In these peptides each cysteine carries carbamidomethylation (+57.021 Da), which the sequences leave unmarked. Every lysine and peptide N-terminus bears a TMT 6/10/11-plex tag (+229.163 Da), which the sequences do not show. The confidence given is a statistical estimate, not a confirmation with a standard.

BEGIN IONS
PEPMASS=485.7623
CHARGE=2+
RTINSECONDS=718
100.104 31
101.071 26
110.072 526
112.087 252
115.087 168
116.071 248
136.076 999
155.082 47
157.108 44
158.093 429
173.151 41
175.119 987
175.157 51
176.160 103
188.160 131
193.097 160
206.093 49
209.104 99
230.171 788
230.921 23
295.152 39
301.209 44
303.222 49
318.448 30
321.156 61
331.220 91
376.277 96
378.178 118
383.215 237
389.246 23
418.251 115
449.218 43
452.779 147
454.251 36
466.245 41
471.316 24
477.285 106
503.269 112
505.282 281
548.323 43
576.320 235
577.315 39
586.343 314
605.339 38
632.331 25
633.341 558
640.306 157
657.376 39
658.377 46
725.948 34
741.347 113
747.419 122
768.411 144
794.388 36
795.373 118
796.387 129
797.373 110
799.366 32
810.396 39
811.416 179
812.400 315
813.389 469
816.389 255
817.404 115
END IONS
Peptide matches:
* TSSAGYR - 98%
PTMs: only the fixed ones
Formula: C38[13C]4H68N11[15N]O14
Calculated mass: 969.5082 Da
Precursor error: +1.9 ppm
Matched intensity: 51%
Bond coverage: 6 of 6
Measured neutral mass: 969.510 Da
Specificity: one end was not made by the enzyme
Stretches of unproven order: none
Identified fragments: 136.076 is immonium Y, 175.119 is y1, 230.171 is tag ion, 633.341 is b5, 158.093 is y1-NH3, 505.282 is b3, 112.087 is immonium R-NH3, 576.320 is b4, 640.306 is y6, 378.178 is y3-NH3, 418.251 is b2, 477.285 is a3, 331.220 is b1, 321.156 is y2-NH3, 303.222 is a1, 157.108 is y1-H2O, 449.218 is y4-NH3, 548.323 is a4, 466.245 is y4

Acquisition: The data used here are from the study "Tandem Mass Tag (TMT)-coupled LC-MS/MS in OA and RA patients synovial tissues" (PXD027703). Organism of origin: Homo sapiens. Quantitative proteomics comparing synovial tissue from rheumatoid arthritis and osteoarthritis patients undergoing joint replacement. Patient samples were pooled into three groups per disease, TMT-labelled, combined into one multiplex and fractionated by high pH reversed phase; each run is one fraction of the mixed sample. Experimental condition: run type: fraction series; material: synovial tissue; mixed groups: rheumatoid arthritis pools and osteoarthritis pools; extract: high pH reversed-phase peptide fraction. Proteins were cut into peptides with trypsin. Acquisition: HCD on Q Exactive.